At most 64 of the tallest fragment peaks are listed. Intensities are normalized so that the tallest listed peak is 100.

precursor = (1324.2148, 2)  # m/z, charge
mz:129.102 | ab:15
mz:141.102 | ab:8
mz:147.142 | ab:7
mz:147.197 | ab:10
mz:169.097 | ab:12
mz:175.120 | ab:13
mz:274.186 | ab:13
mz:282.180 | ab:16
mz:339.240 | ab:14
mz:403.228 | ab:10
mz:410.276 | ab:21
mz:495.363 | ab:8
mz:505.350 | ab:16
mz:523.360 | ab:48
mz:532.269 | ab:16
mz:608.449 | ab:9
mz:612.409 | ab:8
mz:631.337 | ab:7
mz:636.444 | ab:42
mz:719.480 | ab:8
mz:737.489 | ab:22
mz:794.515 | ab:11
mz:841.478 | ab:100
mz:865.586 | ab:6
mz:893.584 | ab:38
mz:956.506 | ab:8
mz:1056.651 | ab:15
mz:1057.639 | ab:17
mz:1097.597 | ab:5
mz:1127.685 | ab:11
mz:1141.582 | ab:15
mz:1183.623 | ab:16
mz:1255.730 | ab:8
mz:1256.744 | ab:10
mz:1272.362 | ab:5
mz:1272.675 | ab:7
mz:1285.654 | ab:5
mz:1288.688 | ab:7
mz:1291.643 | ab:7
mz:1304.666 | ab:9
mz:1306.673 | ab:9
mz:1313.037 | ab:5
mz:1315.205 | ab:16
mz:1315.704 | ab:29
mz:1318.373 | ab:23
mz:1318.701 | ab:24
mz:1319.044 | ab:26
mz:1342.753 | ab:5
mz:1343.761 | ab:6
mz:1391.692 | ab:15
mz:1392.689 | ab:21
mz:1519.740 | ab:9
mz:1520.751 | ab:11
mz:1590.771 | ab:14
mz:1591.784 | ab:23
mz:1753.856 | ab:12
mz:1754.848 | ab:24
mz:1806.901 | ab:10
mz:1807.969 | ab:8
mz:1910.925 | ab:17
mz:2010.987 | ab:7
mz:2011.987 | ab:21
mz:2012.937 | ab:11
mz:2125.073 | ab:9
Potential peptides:
  APIKLITGVYAQ(deam)SYGQDPLVEEVR, 75%
  APIKLITGVYAQSYGQDPLVEEVR picked at isotope +1, 10%
A deamidated peptide is hard to tell from a heavier isotope of the unmodified one.
Annotation for the first candidate: [(175.120, "y1"), (274.186, "y2"), (403.228, "y3"), (532.269, "y4"), (631.337, "y5"), (841.478, "y7"), (956.506, "y8"), (1141.582, "y10"), (1304.666, "y11"), (1391.692, "y12"), (1520.751, "y13"), (1591.784, "y14"), (1754.848, "y15"), (1910.925, "y17"), (2011.987, "y18"), (2125.073, "y19"), (1183.623, "y21^2+"), (1288.688, "y23^2+"), (169.097, "b2"), (282.180, "b3"), (410.276, "b4"), (523.360, "b5"), (636.444, "b6"), (737.489, "b7"), (794.515, "b8"), (893.584, "b9"), (1056.651, "b10"), (1127.685, "b11"), (1256.744, "b12"), (1343.761, "b13"), (1806.901, "b17"), (505.350, "b5-H2O"), (719.480, "b7-H2O"), (141.102, "a2"), (495.363, "a5"), (608.449, "a6"), (865.586, "a9"), (1315.205, "precursor-H2O^2+"), (1315.704, "precursor-NH3^2+"), (339.240, "PIK internal"), (1392.689, "y12 13C")]

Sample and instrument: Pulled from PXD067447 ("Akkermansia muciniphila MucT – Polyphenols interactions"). The sample is from Akkermansia muciniphila ATCC BAA-835. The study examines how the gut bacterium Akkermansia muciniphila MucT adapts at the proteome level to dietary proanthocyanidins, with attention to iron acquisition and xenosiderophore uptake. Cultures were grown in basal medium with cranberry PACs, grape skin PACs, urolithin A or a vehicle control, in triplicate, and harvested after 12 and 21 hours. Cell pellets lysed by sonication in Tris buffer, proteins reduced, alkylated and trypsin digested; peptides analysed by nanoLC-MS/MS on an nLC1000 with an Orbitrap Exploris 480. The sample: strain: MucT (ATCC BAA-835); material: cells; medium: basal medium; treatment: vehicle control; time: 21 h. The peptides result from digestion with trypsin. MS2 spectra: HCD, acquired on Orbitrap Exploris 480.